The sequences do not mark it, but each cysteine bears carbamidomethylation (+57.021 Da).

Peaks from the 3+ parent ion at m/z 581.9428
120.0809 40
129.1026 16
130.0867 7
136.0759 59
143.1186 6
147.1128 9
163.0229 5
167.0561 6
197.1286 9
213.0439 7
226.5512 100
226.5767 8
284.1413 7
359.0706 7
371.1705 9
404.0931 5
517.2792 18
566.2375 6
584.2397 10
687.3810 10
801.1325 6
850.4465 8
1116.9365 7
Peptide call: SSHSNAYFYGLPWSK - highly likely
Molecular formula: C82H110N20O23
Mass error: +0.7 ppm
Matched intensity: 54%
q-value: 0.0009
Observed mass: 1742.807 Da
Assigned peaks: F immonium (120.0809) | y(1)-H2O (129.1026) | y(1)-NH3 (130.0867) | Y immonium (136.0759) | y(1) (147.1128) | internal PW (284.1413) | internal PWS (371.1705) | y(4) (517.2792) | b(6)-H2O (566.2375) | b(6) (584.2397) | y(6) (687.3810) | y(7) (850.4465)

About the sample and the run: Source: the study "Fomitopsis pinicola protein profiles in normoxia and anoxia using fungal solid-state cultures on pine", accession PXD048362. Species: Fomitopsis pinicola. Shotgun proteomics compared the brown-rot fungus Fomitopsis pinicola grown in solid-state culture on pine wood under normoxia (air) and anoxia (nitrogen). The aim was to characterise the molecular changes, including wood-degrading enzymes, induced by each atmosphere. Cleaved with trypsin. For these measurements the instrument was Orbitrap Exploris 480.